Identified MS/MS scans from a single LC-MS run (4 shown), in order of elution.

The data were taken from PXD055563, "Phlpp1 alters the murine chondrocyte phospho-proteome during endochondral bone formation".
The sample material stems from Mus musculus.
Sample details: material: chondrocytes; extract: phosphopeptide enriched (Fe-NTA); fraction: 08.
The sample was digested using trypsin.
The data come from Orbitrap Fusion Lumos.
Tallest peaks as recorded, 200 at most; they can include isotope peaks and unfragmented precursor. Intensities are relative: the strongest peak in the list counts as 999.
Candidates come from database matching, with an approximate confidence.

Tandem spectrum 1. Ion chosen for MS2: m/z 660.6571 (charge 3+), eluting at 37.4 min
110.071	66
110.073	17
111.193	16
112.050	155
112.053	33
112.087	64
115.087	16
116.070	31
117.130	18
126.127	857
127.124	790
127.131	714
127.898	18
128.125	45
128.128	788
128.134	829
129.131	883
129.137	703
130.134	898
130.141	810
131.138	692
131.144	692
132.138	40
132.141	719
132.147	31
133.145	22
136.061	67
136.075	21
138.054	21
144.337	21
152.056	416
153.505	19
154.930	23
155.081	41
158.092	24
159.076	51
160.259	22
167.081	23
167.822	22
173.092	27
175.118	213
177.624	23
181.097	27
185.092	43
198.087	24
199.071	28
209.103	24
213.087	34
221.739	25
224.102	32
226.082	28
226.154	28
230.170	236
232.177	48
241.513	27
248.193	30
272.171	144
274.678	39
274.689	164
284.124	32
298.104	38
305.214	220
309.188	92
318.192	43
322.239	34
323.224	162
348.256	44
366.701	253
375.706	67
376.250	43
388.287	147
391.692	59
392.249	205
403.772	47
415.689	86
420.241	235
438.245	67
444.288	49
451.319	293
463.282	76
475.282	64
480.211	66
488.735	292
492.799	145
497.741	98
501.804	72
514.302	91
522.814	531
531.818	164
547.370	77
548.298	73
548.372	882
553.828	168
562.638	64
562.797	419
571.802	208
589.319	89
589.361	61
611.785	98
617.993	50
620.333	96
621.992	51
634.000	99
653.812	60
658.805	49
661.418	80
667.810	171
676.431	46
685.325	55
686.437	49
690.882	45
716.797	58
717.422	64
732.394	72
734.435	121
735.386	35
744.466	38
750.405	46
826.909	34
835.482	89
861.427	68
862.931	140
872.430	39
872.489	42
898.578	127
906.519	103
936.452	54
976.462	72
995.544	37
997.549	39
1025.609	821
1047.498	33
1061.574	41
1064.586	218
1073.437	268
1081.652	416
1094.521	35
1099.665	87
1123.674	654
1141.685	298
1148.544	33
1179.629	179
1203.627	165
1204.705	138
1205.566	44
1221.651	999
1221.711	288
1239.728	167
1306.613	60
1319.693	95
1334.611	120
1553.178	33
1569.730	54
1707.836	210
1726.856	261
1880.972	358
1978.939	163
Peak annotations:
| m/z | ion |
|---|---|
| 451.32 | y1 +K[+304.2071] |
| 548.37 | y2 +P |
| 274.69 | y2^2+ |
| 734.44 | y4 +GE |
| 835.48 | y5 +T |
| 906.52 | y6 +A |
| 415.69 | b4^2+ |
| 480.21 | b5^2+ +E |
| 716.80 | b10^2+ |
| 309.19 | b3-H3PO4^2+ |
| 732.39 | b4-H3PO4 |
| 366.70 | b4-H3PO4^2+ |
| 976.46 | b6-H3PO4 |
| 488.74 | b6-H3PO4^2+ |
| 1047.50 | b7-H3PO4 |
| 1148.54 | b8-H3PO4 |
| 1205.57 | b9-H3PO4 |
| 1334.61 | b10-H3PO4 |
| 667.81 | b10-H3PO4^2+ |
| 112.09 | imm(R-NH3) |
| 305.21 | intact tag |
| 126.13 | reporter |
| 127.12 | reporter |
| 127.13 | reporter |
| 128.13 | reporter |
| 128.13 | reporter |
| 128.13 | reporter |
| 129.13 | reporter |
| 129.14 | reporter |
| 130.13 | reporter |
| 130.14 | reporter |
| 131.14 | reporter |
| 131.14 | reporter |
| 132.14 | reporter |
| 132.14 | reporter |
| 132.15 | reporter |
| 133.15 | reporter |
Sequence: [+304.2071]-RS[+79.9663]SDEDATGEPK[+304.2071] 0.95
Molecular formula: C66[13C]14H133N18[15N]4O33P; Intensity explained: 49%; Protein: DNA-directed RNA polymerase III subunit RPC3 (Polr3c, Q9D483)

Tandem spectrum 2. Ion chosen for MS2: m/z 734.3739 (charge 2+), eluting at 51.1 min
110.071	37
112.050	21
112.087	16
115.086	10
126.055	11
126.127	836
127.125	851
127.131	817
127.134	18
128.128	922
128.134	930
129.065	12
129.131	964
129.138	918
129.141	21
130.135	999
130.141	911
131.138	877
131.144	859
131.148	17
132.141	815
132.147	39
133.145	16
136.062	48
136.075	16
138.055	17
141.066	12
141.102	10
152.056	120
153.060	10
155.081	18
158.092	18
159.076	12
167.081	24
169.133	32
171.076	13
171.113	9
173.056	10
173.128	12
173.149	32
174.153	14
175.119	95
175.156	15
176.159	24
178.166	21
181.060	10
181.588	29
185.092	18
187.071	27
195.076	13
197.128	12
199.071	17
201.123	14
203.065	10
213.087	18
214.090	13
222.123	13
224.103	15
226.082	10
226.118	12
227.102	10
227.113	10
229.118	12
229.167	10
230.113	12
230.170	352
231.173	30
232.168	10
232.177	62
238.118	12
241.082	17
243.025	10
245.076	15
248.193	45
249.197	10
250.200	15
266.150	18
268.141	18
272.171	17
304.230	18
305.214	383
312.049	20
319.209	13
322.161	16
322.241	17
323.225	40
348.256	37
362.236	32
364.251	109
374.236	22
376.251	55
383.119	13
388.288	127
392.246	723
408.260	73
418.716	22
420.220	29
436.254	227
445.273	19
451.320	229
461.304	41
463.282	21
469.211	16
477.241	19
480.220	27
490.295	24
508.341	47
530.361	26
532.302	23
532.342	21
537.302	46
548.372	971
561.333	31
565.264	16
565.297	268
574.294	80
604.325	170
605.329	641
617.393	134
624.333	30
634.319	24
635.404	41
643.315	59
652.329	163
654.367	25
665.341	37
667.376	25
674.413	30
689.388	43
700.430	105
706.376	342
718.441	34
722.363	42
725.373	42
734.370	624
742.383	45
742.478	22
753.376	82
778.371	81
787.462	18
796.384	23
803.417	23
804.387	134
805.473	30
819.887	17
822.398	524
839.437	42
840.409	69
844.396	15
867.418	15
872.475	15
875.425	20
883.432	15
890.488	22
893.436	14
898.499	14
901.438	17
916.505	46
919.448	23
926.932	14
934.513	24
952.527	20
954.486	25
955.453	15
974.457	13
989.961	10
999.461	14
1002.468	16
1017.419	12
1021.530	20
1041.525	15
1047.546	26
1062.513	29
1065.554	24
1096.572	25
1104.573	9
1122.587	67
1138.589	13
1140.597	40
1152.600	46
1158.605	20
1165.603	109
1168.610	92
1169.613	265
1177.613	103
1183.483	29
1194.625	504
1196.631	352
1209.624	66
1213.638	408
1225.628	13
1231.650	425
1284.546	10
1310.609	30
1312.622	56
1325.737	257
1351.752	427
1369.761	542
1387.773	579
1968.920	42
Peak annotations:
| m/z | ion |
|---|---|
| 451.32 | y1 +K[+304.2071] |
| 548.37 | y2 +P |
| 436.25 | b1 +[+304.2071]-M |
| 565.30 | b2 +E |
| 652.33 | b3 +S |
| 753.38 | b4 +T |
| 1017.42 | b6 +S[+79.9663]P |
| 530.36 | y2-H2O |
| 617.39 | y3-H3PO4 |
| 718.44 | y4-H3PO4 |
| 805.47 | y5-H3PO4 |
| 934.51 | y6-H3PO4 |
| 634.32 | b3-H2O |
| 822.40 | b5-H3PO4 |
| 919.45 | b6-H3PO4 |
| 408.26 | a1 |
| 537.30 | a2 |
| 624.33 | a3 |
| 725.37 | parent-H2O^2+ |
| 734.37 | parent^2+ |
| 305.21 | intact tag |
| 126.13 | reporter |
| 127.13 | reporter |
| 127.13 | reporter |
| 127.13 | reporter |
| 128.13 | reporter |
| 128.13 | reporter |
| 129.13 | reporter |
| 129.14 | reporter |
| 129.14 | reporter |
| 130.14 | reporter |
| 130.14 | reporter |
| 131.14 | reporter |
| 131.14 | reporter |
| 131.15 | reporter |
| 132.14 | reporter |
| 132.15 | reporter |
| 133.15 | reporter |
Sequence: [+304.2071]-MESTS[+79.9663]PK[+304.2071] 0.95
Molecular formula: C47[13C]14H105N10[15N]4O22PS; Intensity explained: 59%; Protein: Lysine-specific demethylase 5C (Kdm5c, P41230)

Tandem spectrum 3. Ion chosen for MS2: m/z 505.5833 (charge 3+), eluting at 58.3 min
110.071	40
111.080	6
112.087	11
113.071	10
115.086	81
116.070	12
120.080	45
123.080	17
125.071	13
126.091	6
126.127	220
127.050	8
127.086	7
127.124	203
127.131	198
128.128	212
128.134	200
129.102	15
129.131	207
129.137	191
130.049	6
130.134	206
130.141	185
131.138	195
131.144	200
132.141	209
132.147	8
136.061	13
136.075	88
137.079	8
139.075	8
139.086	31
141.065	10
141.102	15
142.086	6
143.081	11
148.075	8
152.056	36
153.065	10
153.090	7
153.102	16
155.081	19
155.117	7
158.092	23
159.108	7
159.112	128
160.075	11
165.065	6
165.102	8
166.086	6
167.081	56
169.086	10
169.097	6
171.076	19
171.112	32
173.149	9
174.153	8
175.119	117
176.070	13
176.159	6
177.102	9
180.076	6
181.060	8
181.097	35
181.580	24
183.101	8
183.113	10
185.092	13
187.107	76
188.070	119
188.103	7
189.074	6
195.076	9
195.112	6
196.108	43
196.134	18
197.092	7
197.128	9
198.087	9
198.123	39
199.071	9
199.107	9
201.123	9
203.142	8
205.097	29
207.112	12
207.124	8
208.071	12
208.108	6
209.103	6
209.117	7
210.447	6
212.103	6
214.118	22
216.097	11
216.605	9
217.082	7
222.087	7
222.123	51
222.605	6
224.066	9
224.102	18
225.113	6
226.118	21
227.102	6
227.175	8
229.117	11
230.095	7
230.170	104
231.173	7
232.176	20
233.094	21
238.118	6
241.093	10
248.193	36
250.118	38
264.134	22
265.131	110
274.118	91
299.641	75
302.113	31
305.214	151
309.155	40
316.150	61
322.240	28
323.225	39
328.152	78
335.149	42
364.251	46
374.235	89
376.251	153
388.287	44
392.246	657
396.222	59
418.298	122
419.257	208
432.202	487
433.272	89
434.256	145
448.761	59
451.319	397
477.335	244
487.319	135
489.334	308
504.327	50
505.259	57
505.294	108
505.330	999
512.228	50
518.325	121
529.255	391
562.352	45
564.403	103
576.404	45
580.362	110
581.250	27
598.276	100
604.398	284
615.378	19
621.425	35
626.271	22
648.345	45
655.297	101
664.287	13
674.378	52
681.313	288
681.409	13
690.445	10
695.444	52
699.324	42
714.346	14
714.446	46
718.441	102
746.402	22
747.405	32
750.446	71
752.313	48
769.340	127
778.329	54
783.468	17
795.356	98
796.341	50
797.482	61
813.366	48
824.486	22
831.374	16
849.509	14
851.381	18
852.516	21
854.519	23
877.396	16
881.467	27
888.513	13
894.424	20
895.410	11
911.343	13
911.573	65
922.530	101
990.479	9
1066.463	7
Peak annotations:
| m/z | ion |
|---|---|
| 175.12 | y1 +R |
| 335.15 | y2 +C[+57.0215] |
| 432.20 | y3 +P |
| 216.61 | y3^2+ |
| 529.26 | y4 +P |
| 265.13 | y4^2+ |
| 911.34 | y7 +NTS[+79.9663] |
| 392.25 | b1 +[+304.2071]-S |
| 604.40 | b3 +IV |
| 718.44 | b4 +N |
| 158.09 | y1-NH3 |
| 512.23 | y4-NH3 |
| 598.28 | y5-H3PO4 |
| 299.64 | y5-H3PO4^2+ |
| 699.32 | y6-H3PO4 |
| 813.37 | y7-H3PO4 |
| 487.32 | b2-H2O |
| 888.51 | b6-H3PO4 |
| 364.25 | a1 |
| 477.34 | a2 |
| 576.40 | a3 |
| 690.45 | a4 |
| 112.09 | imm(R-NH3) |
| 305.21 | intact tag |
| 126.13 | reporter |
| 127.12 | reporter |
| 127.13 | reporter |
| 128.13 | reporter |
| 128.13 | reporter |
| 129.13 | reporter |
| 129.14 | reporter |
| 130.13 | reporter |
| 130.14 | reporter |
| 131.14 | reporter |
| 131.14 | reporter |
| 132.14 | reporter |
| 132.15 | reporter |
Sequence: [+304.2071]-SIVNTS[+79.9663]PPC[+57.0215]R 0.99
Molecular formula: C54[13C]7H105N16[15N]2O22PS; Intensity explained: 44%; Protein: RNA-binding protein 33 (Rbm33, Q9CXK9)

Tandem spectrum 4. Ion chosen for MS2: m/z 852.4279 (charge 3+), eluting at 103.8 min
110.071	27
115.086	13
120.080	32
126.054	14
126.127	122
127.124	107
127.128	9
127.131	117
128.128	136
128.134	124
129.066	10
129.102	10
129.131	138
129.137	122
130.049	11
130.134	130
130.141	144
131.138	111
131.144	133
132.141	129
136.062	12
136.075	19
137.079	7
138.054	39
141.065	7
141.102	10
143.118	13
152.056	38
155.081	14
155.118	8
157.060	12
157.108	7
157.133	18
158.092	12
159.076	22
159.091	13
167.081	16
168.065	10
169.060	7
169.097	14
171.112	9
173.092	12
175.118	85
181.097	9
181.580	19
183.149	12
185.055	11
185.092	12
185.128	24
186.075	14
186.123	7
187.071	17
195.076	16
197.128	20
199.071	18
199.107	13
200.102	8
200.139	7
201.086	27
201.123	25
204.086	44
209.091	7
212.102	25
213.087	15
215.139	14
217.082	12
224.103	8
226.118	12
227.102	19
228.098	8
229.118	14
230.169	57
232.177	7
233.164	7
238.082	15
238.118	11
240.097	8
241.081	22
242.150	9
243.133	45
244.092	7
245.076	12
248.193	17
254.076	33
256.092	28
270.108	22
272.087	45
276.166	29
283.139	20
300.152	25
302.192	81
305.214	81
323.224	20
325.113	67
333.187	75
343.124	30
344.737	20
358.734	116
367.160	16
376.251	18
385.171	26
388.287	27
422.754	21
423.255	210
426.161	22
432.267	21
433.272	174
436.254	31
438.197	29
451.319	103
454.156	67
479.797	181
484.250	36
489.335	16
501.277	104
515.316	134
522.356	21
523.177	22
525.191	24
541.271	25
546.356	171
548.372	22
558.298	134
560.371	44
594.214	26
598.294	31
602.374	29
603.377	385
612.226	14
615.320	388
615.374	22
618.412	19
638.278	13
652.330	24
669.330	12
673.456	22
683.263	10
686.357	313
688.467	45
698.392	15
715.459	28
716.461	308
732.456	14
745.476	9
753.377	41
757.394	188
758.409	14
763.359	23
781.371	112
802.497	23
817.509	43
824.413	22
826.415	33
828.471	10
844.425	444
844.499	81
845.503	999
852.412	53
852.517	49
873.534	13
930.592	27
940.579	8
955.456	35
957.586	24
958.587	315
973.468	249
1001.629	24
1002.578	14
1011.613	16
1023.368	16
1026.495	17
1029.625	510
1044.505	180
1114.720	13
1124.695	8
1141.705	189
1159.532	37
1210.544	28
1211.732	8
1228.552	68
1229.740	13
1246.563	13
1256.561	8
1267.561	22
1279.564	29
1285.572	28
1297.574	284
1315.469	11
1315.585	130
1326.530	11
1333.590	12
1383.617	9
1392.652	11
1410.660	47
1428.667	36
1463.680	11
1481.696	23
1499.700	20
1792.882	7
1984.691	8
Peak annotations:
| m/z | ion |
|---|---|
| 175.12 | y1 +R |
| 276.17 | y2 +T |
| 333.19 | y3 +G |
| 501.28 | y5 +PA |
| 558.30 | y6 +G |
| 615.32 | y7 +G |
| 686.36 | y8 +A |
| 757.39 | y9 +A |
| 844.43 | y10 +S |
| 973.47 | y11 +E |
| 1044.51 | y12 +A |
| 1159.53 | y13 +D |
| 1326.53 | y14 +S[+79.9663] |
| 433.27 | b1 +[+304.2071]-Q |
| 546.36 | b2 +L |
| 603.38 | b3 +G |
| 716.46 | b4 +L |
| 845.50 | b5 +E |
| 958.59 | b6 +L |
| 1029.63 | b7 +A |
| 1229.74 | b9 +LS |
| 157.11 | y1-H2O |
| 158.09 | y1-NH3 |
| 484.25 | y5-NH3 |
| 541.27 | y6-NH3 |
| 598.29 | y7-NH3 |
| 669.33 | y8-NH3 |
| 826.42 | y10-H2O |
| 955.46 | y11-H2O |
| 1026.50 | y12-H2O |
| 1228.55 | y14-H3PO4 |
| 1315.59 | y15-H3PO4 |
| 1428.67 | y16-H3PO4 |
| 1499.70 | y17-H3PO4 |
| 828.47 | b5-NH3 |
| 940.58 | b6-H2O |
| 1011.61 | b7-H2O |
| 1124.70 | b8-H2O |
| 1211.73 | b9-H2O |
| 688.47 | a4 |
| 817.51 | a5 |
| 930.59 | a6 |
| 1001.63 | a7 |
| 129.07 | internal-AG |
| 141.07 | internal-SA-H2O |
| 141.10 | internal-PA-CO |
| 143.12 | internal-LG-CO |
| 155.08 | internal-GP |
| 157.13 | internal-LA-CO |
| 159.08 | internal-SA |
| 169.10 | internal-PA |
| 171.11 | internal-LG |
| 173.09 | internal-AE-CO |
| 185.13 | internal-LA |
| 187.07 | internal-DA |
| 199.07 | internal-ES-H2O |
| 200.10 | internal-AAG |
| 201.09 | internal-AE |
| 201.12 | internal-LS |
| 212.10 | internal-GGP |
| 215.14 | internal-LE-CO |
| 217.08 | internal-ES |
| 226.12 | internal-GPA |
| 243.13 | internal-LE |
| 283.14 | internal-AGGP |
| 300.15 | internal-GLE |
| 305.21 | intact tag |
| 126.13 | reporter |
| 127.12 | reporter |
| 127.13 | reporter |
| 127.13 | reporter |
| 128.13 | reporter |
| 128.13 | reporter |
| 129.13 | reporter |
| 129.14 | reporter |
| 130.13 | reporter |
| 130.14 | reporter |
| 131.14 | reporter |
| 131.14 | reporter |
| 132.14 | reporter |
Sequence: [+304.2071]-QLGLELALSS[+79.9663]DAESAAGGPAGTR 0.95; else [+304.2071]-QLGLELALS[+79.9663]SDAESAAGGPAGTR 0.05
Molecular formula: C98[13C]7H177N28[15N]2O41P; Intensity explained: 68%; Protein: Microtubule cross-linking factor 2 (Mtcl2, E1U8D0)